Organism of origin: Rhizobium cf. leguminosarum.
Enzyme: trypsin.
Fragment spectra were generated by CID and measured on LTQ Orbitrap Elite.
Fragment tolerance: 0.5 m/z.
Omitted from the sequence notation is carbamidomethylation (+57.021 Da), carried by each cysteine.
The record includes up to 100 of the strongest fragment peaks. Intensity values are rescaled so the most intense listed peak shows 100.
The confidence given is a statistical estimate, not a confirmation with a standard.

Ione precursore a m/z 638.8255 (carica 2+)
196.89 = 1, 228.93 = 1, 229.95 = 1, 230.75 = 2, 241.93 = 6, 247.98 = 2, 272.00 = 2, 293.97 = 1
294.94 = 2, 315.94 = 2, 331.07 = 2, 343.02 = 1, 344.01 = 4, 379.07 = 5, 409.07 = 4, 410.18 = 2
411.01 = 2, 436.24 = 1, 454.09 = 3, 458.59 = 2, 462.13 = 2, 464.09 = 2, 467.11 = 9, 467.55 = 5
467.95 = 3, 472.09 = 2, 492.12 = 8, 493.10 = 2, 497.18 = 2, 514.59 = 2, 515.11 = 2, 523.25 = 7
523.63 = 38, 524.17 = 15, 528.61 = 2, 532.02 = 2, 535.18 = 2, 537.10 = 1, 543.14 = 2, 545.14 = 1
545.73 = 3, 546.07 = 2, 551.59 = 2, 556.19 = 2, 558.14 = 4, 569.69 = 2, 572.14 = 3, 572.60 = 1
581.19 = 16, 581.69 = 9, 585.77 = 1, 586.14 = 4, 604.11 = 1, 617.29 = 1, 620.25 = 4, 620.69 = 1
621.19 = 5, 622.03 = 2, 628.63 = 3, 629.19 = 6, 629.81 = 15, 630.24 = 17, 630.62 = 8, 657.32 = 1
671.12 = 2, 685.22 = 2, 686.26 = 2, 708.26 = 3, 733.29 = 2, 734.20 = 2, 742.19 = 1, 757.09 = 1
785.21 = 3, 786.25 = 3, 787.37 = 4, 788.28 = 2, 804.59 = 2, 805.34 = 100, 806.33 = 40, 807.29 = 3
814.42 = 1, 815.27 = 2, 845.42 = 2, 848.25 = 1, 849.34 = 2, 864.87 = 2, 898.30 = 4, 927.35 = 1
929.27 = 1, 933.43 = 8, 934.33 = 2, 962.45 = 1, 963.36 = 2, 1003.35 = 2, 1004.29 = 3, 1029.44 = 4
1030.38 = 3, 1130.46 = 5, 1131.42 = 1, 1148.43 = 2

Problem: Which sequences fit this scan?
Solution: DDLKPSEIMTK
Confidence: 0.99
Next best: none found

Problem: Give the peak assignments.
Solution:
mz,ion
247.98,y2
379.07,y3
492.12,y4
621.19,y5
708.26,y6
805.34,y7
933.43,y8
467.11,y8²⁺
523.63,y9²⁺
581.19,y10²⁺
344.01,b3
785.21,b7
898.30,b8
1130.46,b10
787.37,y7-H2O
454.09,b4-H2O
629.81,precursor-H2O²⁺
493.10,y4 13C
622.03,y5 13C
806.33,y7 13C
934.33,y8 13C
1131.42,b10 13C

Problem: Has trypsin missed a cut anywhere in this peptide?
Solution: No.

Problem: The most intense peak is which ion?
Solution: At m/z 805.34: y7, corresponding to the last 7 residues (PSEIMTK), charge 1+.

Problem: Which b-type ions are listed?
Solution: b3, b7, b8 and b10.